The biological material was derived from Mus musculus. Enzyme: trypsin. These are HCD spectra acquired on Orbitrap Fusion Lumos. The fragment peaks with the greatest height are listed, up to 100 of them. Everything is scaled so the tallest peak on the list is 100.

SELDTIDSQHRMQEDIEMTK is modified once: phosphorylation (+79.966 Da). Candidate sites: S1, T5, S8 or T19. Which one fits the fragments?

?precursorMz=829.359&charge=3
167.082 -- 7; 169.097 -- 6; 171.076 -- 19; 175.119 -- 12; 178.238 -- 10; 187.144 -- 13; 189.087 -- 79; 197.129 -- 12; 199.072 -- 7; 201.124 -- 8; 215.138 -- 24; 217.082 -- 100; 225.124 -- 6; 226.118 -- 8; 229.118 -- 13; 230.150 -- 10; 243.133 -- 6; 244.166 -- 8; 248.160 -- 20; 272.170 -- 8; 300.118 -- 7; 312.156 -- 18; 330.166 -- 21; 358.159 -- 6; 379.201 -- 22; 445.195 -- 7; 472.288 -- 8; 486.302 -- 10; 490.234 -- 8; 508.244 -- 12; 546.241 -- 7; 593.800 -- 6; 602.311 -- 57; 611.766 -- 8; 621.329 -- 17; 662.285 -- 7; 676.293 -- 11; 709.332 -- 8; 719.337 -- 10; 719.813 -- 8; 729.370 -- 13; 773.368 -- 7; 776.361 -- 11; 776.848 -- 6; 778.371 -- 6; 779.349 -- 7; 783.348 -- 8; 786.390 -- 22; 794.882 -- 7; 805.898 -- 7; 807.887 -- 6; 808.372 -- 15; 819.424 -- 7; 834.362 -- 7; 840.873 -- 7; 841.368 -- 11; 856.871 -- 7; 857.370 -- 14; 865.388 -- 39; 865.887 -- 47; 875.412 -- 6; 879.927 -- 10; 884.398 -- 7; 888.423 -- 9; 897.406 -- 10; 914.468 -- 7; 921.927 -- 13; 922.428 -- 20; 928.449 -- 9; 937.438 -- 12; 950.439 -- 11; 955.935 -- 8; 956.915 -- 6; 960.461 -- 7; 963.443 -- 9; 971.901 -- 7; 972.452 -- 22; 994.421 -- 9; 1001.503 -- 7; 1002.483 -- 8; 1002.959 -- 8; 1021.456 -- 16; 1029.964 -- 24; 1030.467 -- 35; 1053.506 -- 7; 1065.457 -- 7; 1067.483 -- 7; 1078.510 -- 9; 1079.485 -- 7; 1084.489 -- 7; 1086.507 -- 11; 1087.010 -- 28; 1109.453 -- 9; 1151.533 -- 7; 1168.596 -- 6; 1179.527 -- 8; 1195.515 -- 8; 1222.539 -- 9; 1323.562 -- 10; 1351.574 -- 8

b5 at 546.241 and y13 2+ at 856.871 can be matched with the modification on S8, but not with it on T5. b2 at 217.082, b3 at 330.166 and b5 at 546.241: consistent with S8, not with S1. Placement on S8 fits y2 at 248.160, y3 at 379.201 and y5 at 621.329; placement on T19 does not. The residue carrying it is S8: SELDTIDS[Phospho]QHRMQEDIEMTK.

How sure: 0.99
Matched peaks:
217.08 b2
189.09 a2
865.39 y7
1030.47 y17-H3PO4 2+ iso1
1029.96 y17-H3PO4 2+
379.20 y3
972.45 y16-H3PO4 2+
330.17 b3
248.16 y2
922.43 y15-H3PO4 2+ iso1
312.16 b3-H2O
621.33 y5
921.93 y15-H3PO4 2+
508.24 y4
1086.51 y18-H3PO4 2+
719.34 y6-NH3
230.15 y2-H2O
709.33 y11 2+
490.23 y4-H2O
546.24 b5
773.37 y12 2+
445.20 b4
199.07 b2-H2O
856.87 y13 2+
358.16 int(ELD)